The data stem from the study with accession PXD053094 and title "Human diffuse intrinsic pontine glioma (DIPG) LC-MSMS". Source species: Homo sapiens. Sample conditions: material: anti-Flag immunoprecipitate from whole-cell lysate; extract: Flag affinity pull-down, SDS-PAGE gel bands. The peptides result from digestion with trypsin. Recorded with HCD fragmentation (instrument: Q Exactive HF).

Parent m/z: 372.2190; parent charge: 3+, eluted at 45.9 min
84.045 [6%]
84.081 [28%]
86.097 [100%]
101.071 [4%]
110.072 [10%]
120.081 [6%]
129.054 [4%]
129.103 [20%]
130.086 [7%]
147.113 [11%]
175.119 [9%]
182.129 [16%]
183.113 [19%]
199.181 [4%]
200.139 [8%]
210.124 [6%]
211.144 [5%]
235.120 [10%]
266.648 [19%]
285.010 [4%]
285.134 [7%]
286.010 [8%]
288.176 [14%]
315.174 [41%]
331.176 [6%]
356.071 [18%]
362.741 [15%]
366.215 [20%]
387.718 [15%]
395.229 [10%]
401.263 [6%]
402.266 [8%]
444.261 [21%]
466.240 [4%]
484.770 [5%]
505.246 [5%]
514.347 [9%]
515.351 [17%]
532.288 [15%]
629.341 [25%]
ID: QVLIRPC[+71.0371]SK
Confidence: 0.99
Mods: propionamide on C7 | Monoisotopic mass: 1113.6328 Da | Explained intensity: 46% | Cleavages seen: 5 of 8 | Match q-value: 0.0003 | Protein: Small ribosomal subunit protein uS8 (RPS15A, P62244) | Residues: 24-32 | Order not fixed by the main ion series: Q1-V2, P6-S8
Annotated peaks:
| m/z | ion |
|---|---|
| 84.05 | imm. Q-NH3 |
| 84.08 | imm. K-NH3 |
| 86.10 | imm. L/I |
| 101.07 | a1 |
| 129.10 | y1-H2O |
| 130.09 | y1-NH3 |
| 147.11 | y1 |
| 200.14 | a2 |
| 210.12 | b2-H2O |
| 331.18 | y5++ |
| 366.22 | prec-H2O+++ |
| 387.72 | y6++ |
| 444.26 | y7++ |
| 484.77 | b8++ |
| 505.25 | y4 |